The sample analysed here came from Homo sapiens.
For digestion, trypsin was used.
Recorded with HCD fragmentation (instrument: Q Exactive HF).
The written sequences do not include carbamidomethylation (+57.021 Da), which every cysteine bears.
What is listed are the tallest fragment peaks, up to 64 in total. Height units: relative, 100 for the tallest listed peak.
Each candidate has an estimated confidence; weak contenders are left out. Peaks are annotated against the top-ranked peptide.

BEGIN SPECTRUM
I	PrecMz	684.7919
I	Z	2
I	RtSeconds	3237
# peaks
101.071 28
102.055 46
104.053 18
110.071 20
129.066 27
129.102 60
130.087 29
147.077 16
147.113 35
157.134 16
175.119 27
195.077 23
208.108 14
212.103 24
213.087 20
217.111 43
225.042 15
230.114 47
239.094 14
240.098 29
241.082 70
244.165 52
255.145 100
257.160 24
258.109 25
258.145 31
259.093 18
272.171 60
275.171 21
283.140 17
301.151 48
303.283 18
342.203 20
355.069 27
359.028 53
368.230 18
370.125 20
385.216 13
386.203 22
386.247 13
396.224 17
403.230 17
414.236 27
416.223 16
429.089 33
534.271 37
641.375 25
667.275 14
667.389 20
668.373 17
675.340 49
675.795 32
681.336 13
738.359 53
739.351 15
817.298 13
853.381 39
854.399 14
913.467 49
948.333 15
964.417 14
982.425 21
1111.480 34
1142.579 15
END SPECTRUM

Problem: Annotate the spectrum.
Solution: y1 +K at 147.113, y2 +Q at 275.171, y3 +Q at 403.230, y4 +M at 534.271, y5 +F at 681.336, y6 +G at 738.359, y7 +N(deam) at 853.381, y8 +E at 982.425, y9 +E at 1111.480, b2 +QE at 258.109, y1-H2O at 129.102, y1-NH3 at 130.087, y2-H2O at 257.160, y2-NH3 at 258.145, y3-NH3 at 386.203, y8-H2O at 964.417, b2-H2O at 240.098, b2-NH3 at 241.082, b3-NH3 at 370.125, b7-H2O at 817.298, b8-H2O at 948.333, a1 at 101.071, a2 at 230.114, precursor-H2O²⁺ at 675.795, imm(E) at 102.055, imm(M) at 104.053

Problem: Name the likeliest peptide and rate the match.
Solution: QEEEN(deam)GFMQQK
Confidence: 99%

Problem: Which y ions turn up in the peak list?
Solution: y1, y2, y3, y4, y5, y6, y7, y8 and y9.

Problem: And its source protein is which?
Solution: Protein piccolo (PCLO, Q9Y6V0), residues 1977 to 1987.